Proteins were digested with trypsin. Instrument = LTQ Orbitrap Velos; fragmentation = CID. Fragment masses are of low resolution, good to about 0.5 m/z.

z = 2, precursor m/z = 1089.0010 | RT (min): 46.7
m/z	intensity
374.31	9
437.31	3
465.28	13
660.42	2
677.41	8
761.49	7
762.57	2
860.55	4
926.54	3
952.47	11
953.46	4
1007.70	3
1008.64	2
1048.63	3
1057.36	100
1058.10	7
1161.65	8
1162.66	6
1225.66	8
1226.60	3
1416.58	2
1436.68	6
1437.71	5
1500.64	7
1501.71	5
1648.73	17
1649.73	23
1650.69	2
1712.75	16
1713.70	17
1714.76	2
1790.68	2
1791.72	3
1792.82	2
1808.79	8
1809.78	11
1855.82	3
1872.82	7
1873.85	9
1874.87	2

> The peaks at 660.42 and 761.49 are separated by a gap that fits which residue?
The separation is 101.07, consistent with threonine (T) at residue mass 101.05.

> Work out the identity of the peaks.
y15+ M+1 at 1713.70; y15+ at 1712.75; b1+ at 465.28; b5+ at 952.47; b3+ at 677.41; y11+ at 1225.66; y7+ at 761.49; y8+ at 860.55; b5+ M+1 at 953.46; y11+ M+1 at 1226.60; a1+ at 437.31; b13+ M+1 at 1791.72; y9+ at 1007.70; b9+ at 1416.58; y6+ at 660.42; b13+ at 1790.68; y7+ M+1 at 762.57; y9+ M+1 at 1008.64

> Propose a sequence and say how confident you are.
(+304.21)-C(+57.02)PDC(+57.02)DM(+15.99)AFVTSGELVR
Confidence: high, 99%

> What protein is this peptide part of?
Transcriptional repressor CTCF (Ctcf, Q9R1D1, Rattus norvegicus), residues 324 to 339.